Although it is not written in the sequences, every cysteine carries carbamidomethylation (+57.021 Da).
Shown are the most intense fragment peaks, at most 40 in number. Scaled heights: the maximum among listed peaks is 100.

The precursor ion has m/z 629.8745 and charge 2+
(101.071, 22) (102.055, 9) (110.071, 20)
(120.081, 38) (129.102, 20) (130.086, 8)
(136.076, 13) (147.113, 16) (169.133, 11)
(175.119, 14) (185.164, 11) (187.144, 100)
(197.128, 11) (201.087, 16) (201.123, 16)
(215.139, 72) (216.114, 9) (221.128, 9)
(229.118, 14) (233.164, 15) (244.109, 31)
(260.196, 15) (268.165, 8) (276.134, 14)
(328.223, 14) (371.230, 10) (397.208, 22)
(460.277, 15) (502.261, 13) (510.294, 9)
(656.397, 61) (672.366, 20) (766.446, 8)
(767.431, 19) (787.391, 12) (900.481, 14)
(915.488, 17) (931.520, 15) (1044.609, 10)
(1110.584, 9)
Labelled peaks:
147.113: y1 +K
260.196: y2 +L
460.277: y4 +AE
656.397: y6 +PV
931.520: y8 +FQ
1044.609: y9 +L
215.139: b2 +TL
328.223: b3 +L
129.102: y1-H2O
130.086: y1-NH3
371.230: y3-H2O
766.446: y7-H2O
767.431: y7-NH3
197.128: b2-H2O
187.144: a2
201.087: AE internal
268.165: PVA internal
276.134: FQ internal
397.208: PVAE internal
510.294: PVAEL internal
101.071: imm Q
102.055: imm E
120.081: imm F
Interpretation: TLLFQPVAELK
Confidence: firm, 99%
Chemical formula: C60H99N13O16 | Share of listed intensity explained: 68% | Backbone bonds with an ion: 6 of 10 | Precursor neutral mass: 1257.734 Da

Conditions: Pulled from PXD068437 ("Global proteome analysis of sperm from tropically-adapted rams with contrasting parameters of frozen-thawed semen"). Biological source: Ovis aries. Sample conditions: strain: hair sheep. Enzymatic digestion was performed using trypsin. Spectra from Q Exactive Plus.